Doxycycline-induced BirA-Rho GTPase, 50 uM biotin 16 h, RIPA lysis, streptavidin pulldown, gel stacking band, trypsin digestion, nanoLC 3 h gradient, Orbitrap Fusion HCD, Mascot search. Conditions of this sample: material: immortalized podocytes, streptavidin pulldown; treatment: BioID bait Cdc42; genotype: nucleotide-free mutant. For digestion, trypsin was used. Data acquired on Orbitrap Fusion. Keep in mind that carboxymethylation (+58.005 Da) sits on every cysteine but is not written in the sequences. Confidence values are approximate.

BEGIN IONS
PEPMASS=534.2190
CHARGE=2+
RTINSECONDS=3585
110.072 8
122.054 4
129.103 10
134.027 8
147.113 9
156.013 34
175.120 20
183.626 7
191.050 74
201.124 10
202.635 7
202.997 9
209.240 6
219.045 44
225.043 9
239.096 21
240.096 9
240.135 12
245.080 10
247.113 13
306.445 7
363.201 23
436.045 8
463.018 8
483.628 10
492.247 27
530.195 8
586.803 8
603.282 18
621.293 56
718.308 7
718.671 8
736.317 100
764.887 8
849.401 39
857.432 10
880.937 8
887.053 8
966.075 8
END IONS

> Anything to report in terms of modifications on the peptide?
None to report.

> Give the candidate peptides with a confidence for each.
GCLDEETSR (prob. 99%)

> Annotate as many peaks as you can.
175.120: y1+
363.201: y3+
492.247: y4+
621.293: y5+
736.317: y6+
849.401: y7+
219.045: b2+
603.282: y5-H2O+
718.308: y6-H2O+
191.050: a2+
245.080: internal-DE

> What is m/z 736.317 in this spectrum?
m/z: 736.317 | Ion: y6+ | Description: the last 6 residues (DEETSR), charge 1+